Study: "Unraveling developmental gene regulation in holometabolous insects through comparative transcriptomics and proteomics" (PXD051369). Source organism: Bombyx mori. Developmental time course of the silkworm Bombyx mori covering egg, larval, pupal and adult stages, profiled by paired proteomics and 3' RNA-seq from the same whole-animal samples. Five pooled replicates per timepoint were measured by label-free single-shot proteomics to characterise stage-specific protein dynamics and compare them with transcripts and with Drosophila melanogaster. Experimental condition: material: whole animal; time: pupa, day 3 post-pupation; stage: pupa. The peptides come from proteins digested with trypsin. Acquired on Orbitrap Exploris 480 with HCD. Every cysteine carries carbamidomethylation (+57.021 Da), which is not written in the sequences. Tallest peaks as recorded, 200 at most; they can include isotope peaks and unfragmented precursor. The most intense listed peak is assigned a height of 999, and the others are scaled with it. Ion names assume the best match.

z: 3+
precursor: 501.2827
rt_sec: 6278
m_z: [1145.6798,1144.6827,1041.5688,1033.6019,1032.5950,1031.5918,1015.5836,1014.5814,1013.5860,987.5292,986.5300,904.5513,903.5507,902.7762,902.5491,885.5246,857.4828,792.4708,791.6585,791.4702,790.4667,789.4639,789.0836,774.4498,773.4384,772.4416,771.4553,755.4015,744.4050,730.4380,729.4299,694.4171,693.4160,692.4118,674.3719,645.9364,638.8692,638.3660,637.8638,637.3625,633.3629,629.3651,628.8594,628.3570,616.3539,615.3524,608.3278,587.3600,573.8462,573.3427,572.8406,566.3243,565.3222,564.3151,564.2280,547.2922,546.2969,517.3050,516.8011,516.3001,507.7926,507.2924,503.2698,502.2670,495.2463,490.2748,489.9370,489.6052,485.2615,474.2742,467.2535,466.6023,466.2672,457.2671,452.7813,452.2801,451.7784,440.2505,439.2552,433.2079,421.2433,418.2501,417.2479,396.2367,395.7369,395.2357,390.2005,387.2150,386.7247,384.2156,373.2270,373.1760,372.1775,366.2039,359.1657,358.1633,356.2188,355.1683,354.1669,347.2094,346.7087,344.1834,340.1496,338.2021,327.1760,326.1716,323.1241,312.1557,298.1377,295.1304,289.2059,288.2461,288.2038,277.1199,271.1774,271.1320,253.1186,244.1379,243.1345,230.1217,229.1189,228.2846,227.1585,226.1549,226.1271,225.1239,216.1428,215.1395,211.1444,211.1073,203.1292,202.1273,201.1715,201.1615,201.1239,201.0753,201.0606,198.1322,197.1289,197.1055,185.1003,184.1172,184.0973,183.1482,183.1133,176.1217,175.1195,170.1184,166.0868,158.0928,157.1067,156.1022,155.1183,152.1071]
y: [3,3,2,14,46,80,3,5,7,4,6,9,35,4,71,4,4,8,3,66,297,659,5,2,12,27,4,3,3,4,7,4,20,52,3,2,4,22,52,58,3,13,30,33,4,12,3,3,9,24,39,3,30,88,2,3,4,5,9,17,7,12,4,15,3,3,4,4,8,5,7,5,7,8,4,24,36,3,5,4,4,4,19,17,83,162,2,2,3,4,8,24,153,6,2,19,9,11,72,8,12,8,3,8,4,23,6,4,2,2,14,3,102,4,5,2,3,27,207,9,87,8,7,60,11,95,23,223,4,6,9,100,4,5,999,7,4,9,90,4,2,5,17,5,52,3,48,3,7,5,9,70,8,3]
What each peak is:
- y1 +R, 175.1195
- y2 +I, 288.2038
- y3 +E, 417.2479
- y4 +F, 564.3151
- y5 +K, 692.4118
- y5^2+, 346.7087
- y6 +P, 789.4639
- y6^2+, 395.2357
- y7 +I, 902.5491
- y7^2+, 451.7784
- y8 +E, 1031.5918
- y8^2+, 516.3001
- y9 +L, 1144.6827
- y9^2+, 572.8406
- y10^2+ +E, 637.3625
- b2 +DI, 229.1189
- b3 +E, 358.1633
- y1-17, 158.0928
- y2-17, 271.1774
- y4-17, 547.2922
- y6-18, 771.4553
- y6-17, 772.4416
- y6-17^2+, 386.7247
- y7-17, 885.5246
- y8-18, 1013.5860
- y8-18^2+, 507.2924
- y10-18^2+, 628.3570
- b2-18, 211.1073
- b3-18, 340.1496
- a2, 201.1239
- IP-28 internal, 183.1482
- IP internal, 211.1444
- IE-28 internal, 215.1395
- IE-18 internal, 225.1239
- PK internal, 226.1549
- IE internal, 243.1345
- FE internal, 277.1199
- ELE-18 internal, 354.1669
- IEL internal, 356.2188
- ELE internal, 372.1775
- PKF internal, 373.2270
- FEI internal, 390.2005
- IELE internal, 485.2615
- PKFE internal, 502.2670
- PKFEI internal, 615.3524
- y1 iso1, 176.1217
- a2 iso1, 202.1273
- a2 iso2, 203.1292
- IE-28 internal iso1, 216.1428
- IE-18 internal iso1, 226.1271
- PK internal iso1, 227.1585
- b2 iso1, 230.1217
- IE internal iso1, 244.1379
- y2 iso1, 289.2059
- y5^2+ iso1, 347.2094
- ELE-18 internal iso1, 355.1683
- b3 iso1, 359.1657
- y6^2+ iso1, 395.7369
- y6^2+ iso2, 396.2367
- y3 iso1, 418.2501
- y7^2+ iso1, 452.2801
- y7^2+ iso2, 452.7813
- PKFE internal iso1, 503.2698
- y8-18^2+ iso1, 507.7926
- y8^2+ iso1, 516.8011
- y8^2+ iso2, 517.3050
- y4 iso1, 565.3222
- y4 iso2, 566.3243
- y9^2+ iso1, 573.3427
- y9^2+ iso2, 573.8462
- PKFEI internal iso1, 616.3539
- y10-18^2+ iso1, 628.8594
- y10-18^2+ iso2, 629.3651
- y10^2+ iso1, 637.8638
- y10^2+ iso2, 638.3660
- y10^2+ iso3, 638.8692
- y5 iso1, 693.4160
- y5 iso2, 694.4171
- y6-17 iso1, 773.4384
- y6 iso1, 790.4667
- y6 iso2, 791.4702
- y6 iso3, 792.4708
- y7 iso1, 903.5507
- y7 iso2, 904.5513
- y8-18 iso1, 1014.5814
- y8-18 iso2, 1015.5836
- y8 iso1, 1032.5950
- y8 iso2, 1033.6019
- y9 iso1, 1145.6798
Candidate peptides:
1) DIELEIPKFEIR (confidence 99%)
Calculated monoisotopic mass: 1500.8188 Da
Intensity explained: 90%
Bonds covered: 10 of 11
Neutral mass: 1500.826 Da